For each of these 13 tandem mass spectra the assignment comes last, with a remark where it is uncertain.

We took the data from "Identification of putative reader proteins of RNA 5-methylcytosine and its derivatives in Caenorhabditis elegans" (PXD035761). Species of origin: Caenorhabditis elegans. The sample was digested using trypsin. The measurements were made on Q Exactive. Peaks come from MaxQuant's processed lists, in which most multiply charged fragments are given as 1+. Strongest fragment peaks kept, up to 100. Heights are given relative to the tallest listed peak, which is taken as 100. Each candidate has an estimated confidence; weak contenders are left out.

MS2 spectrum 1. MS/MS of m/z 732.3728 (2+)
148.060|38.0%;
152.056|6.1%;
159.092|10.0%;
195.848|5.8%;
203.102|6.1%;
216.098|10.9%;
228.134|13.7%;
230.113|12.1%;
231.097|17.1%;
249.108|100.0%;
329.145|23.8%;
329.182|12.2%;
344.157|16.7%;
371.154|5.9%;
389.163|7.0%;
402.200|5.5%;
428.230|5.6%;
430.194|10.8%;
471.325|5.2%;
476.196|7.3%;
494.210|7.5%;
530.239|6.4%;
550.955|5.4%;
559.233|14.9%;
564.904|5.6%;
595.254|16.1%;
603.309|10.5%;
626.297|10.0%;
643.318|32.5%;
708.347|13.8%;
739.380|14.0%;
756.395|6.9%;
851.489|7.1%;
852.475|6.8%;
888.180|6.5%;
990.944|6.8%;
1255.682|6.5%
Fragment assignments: no ion series assigned
Matches: no reliable match

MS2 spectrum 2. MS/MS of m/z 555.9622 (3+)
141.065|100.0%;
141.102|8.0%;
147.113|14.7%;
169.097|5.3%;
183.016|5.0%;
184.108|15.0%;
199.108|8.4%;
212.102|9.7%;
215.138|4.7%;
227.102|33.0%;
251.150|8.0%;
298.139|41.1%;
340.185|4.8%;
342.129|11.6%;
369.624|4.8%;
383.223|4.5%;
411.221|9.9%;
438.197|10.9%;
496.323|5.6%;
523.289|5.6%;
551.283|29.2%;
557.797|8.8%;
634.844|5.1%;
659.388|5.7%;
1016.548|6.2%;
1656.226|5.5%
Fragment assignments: no ion series assigned
Matches: unassigned

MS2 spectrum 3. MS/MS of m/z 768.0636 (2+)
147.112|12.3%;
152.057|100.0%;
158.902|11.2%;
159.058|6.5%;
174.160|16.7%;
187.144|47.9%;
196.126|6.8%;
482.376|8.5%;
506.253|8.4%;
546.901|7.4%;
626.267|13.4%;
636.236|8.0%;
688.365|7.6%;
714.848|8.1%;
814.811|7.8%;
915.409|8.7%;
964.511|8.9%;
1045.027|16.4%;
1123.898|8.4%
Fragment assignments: no ion series assigned
Matches: unassigned

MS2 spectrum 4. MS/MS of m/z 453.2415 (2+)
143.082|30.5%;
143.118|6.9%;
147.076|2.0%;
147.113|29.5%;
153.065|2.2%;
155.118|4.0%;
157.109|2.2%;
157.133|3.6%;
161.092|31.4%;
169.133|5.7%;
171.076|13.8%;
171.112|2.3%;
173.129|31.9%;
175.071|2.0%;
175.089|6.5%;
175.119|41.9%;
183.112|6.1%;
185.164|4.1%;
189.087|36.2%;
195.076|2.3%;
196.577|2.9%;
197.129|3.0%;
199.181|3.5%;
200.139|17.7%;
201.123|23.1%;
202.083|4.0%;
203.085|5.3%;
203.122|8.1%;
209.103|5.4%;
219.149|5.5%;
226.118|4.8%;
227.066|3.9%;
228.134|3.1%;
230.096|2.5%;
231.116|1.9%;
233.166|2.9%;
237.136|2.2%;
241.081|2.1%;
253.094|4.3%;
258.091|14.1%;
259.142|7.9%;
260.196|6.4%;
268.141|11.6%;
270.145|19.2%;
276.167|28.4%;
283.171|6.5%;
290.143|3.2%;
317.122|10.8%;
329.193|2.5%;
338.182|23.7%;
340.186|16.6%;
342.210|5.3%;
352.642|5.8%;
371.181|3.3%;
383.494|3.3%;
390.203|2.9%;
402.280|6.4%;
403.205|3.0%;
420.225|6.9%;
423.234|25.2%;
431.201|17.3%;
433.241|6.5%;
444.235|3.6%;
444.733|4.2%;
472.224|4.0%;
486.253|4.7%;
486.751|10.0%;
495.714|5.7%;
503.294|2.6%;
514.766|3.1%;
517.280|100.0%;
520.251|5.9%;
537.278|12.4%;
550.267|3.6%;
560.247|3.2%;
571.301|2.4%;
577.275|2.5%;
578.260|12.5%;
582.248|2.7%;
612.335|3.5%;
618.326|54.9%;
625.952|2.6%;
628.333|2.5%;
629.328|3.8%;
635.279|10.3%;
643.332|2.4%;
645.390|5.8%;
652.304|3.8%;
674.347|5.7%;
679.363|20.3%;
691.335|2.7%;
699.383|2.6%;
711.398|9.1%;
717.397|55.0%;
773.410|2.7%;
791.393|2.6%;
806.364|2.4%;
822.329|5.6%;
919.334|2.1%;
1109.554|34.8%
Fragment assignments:
y1+ 147.11
y2+ 260.20
y3+ 420.23
y4+ 517.28
y4++ 259.14
y5+ 618.33
y6+ 717.40
b2+ 189.09
b5+ 486.25
y3-NH3+ 403.21
y6-H2O+ 699.38
b2-H2O+ 171.08
b3-H2O+ 270.15
a2+ 161.09
parent-H2O++ 444.24
parent-NH3++ 444.73
int. TPC[Carbamidomethyl]I 472.22
Matches:
1. STVTPC[Carbamidomethyl]IK 95%
Modifications: carbamidomethylation on C6; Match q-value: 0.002; Species: Caenorhabditis elegans; Residues whose order the peaks leave open: S1-T2

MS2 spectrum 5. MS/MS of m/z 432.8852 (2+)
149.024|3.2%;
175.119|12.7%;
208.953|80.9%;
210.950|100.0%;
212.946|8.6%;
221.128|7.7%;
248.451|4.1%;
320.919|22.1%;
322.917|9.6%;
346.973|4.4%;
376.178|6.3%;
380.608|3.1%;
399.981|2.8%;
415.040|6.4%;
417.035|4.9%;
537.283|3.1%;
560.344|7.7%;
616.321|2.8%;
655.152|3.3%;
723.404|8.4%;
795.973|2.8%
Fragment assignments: no ion series assigned
Matches: no confident match

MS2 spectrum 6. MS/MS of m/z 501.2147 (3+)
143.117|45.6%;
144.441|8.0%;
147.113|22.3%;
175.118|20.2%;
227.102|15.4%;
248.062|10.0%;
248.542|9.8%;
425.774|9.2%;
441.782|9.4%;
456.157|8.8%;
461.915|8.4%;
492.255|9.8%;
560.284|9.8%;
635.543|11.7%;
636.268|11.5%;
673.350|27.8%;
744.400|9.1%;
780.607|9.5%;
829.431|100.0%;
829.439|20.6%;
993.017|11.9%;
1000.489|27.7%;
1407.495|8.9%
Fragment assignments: no ion series assigned
Matches: no peptide assigned

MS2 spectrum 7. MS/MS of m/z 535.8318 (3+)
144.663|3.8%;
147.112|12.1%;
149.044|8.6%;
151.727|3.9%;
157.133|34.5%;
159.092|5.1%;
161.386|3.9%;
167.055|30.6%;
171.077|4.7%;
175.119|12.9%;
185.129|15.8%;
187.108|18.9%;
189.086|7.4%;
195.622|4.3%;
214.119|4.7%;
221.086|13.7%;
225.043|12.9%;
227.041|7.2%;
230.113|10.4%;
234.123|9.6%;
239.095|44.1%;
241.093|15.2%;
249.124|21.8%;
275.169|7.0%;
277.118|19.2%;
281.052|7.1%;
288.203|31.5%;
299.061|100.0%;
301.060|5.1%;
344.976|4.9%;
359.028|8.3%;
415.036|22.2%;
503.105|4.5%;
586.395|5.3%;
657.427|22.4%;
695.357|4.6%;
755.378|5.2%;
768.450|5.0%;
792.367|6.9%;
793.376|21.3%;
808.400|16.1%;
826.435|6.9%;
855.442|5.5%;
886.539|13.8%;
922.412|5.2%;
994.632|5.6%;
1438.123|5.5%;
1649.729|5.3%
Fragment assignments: no ion series assigned
Matches: none found

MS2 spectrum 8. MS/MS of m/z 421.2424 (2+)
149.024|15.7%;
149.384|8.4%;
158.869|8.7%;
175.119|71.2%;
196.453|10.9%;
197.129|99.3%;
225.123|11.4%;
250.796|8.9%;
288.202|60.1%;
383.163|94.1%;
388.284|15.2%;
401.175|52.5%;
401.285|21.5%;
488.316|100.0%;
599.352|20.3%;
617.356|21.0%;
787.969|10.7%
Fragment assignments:
y1+ 175.12
y2+ 288.20
y3+ 401.29
y4+ 488.32
y5+ 617.36
b2+ 225.12
y5-H2O+ 599.35
a2+ 197.13
Matches:
1. [Gln->pyro-Glu]-QLESLIR 95%
Modifications: cyclisation to pyroglutamate on the N-terminus; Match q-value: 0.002; Residues whose order the peaks leave open: Q1-L2

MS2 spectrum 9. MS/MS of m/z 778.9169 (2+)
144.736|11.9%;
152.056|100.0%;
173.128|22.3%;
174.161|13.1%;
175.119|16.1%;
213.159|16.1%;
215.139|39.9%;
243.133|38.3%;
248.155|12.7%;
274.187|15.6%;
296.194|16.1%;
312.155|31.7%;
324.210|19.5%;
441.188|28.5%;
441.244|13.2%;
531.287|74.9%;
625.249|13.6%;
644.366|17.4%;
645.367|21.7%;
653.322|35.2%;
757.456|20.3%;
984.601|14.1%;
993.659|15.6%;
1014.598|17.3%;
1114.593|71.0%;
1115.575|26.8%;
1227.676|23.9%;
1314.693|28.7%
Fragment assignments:
y1+ 175.12
y4+ 531.29
y5+ 644.37
y6+ 757.46
y8+ 1014.60
b6-H2O+ 653.32
Matches:
1. SETQPKEIINLER 85%
2. something unlisted 15%
Modifications: none; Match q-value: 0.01; Species: Caenorhabditis elegans; Residues whose order the peaks leave open: S1-P5, K6-E7, N10-E12

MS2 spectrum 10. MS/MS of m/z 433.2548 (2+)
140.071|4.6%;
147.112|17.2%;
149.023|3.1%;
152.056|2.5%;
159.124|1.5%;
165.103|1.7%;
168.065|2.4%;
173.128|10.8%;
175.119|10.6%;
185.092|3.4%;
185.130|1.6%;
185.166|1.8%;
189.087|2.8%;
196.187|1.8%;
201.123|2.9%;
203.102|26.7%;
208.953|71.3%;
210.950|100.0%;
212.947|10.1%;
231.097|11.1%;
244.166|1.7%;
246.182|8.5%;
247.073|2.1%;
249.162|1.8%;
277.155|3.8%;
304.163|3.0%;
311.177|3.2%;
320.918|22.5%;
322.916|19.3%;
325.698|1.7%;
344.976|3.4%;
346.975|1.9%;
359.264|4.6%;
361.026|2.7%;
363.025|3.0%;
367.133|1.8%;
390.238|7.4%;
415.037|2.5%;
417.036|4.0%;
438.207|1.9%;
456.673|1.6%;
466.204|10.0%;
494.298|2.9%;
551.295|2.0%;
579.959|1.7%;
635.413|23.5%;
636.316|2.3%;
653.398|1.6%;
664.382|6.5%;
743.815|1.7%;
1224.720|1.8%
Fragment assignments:
y1+ 147.11
y2+ 246.18
y3+ 359.26
y5+ 635.41
b2+ 231.10
a2+ 203.10
int. YLL 390.24
Matches:
1. TEYLLVK 45%
2. something unlisted 55%

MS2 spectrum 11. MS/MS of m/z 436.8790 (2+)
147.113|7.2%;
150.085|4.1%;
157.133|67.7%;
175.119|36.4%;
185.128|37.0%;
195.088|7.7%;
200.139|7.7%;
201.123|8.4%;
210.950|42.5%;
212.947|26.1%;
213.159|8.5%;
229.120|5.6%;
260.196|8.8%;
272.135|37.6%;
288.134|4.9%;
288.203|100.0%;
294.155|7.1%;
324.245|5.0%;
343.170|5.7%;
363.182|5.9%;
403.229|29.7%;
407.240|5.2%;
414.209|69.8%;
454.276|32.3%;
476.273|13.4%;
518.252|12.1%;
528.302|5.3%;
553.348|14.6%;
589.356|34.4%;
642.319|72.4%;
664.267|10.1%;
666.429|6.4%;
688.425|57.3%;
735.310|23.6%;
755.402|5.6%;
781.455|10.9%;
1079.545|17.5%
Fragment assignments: no ion series assigned
Matches: no confident match

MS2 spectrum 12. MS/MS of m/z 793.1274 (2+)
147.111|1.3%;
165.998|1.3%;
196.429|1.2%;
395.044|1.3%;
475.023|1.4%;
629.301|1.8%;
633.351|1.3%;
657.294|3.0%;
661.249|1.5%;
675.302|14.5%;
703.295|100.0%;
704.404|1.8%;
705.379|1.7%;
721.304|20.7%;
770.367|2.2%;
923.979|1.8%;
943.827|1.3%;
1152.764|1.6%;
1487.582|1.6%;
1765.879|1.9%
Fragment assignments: no ion series assigned
Matches: not identified

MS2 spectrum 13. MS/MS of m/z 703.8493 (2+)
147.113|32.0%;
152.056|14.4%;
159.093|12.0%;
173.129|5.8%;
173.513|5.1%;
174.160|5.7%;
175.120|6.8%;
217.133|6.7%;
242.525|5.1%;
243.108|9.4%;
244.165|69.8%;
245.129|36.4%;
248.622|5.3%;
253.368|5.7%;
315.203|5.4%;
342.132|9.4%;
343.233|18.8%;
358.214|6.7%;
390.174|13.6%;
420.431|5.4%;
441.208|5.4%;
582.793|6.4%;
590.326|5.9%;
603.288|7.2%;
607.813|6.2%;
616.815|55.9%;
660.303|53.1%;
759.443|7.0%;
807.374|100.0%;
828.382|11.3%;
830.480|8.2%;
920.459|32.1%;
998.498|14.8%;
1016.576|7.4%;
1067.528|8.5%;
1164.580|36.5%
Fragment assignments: no ion series assigned
Matches: none found